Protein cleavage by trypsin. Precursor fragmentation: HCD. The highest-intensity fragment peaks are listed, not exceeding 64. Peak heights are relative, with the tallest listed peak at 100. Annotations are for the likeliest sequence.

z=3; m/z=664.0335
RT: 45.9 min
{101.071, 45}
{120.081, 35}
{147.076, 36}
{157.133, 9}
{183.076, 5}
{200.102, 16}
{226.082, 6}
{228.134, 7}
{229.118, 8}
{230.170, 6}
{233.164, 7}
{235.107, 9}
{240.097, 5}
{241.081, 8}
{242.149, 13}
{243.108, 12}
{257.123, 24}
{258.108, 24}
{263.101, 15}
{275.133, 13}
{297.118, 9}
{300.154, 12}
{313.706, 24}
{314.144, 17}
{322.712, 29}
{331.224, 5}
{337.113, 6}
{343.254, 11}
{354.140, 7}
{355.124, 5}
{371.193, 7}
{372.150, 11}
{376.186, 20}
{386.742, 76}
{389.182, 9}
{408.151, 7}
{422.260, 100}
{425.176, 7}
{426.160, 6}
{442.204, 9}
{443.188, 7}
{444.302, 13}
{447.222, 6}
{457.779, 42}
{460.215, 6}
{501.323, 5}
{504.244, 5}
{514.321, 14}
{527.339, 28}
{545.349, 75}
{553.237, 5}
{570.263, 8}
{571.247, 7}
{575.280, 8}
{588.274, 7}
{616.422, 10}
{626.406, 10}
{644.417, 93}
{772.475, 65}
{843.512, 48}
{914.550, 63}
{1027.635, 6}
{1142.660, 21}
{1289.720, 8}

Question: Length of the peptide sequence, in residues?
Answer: Residues: 16.

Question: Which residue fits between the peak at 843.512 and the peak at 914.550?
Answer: Spacing 71.038 -> alanine (A), residue mass 71.037.

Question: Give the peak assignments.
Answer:
147.076: y_1 +Q
275.133: y_2 +Q
460.215: y_4 +AN
588.274: y_5 +Q
343.254: b_1 +(tmt)-I
444.302: b_2 +T
545.349: b_3 +T
644.417: b_4 +V
772.475: b_5 +Q
843.512: b_6 +A
914.550: b_7 +A
1027.635: b_8 +I
1142.660: b_9 +D
1289.720: b_10 +F
257.123: y_2-H2O
258.108: y_2-NH3
372.150: y_3-NH3
442.204: y_4-H2O
443.188: y_4-NH3
571.247: y_5-NH3
527.339: b_3-H2O
626.406: b_4-H2O
616.422: a_4
200.102: internal QA
228.134: internal VQ
229.118: internal ID
235.107: internal DF-CO
242.149: internal IQ
243.108: internal NQ
263.101: internal DF
300.154: internal AID
314.144: internal QAN
371.193: internal AAID
376.186: internal IDF
447.222: internal AIDF
504.244: internal DFIQ
101.071: imm Q
120.081: imm F
230.170: whole tag

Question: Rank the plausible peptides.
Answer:
1. (tmt)-ITTVQAAIDFIQANQQ 99%

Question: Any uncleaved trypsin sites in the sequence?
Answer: No site was missed.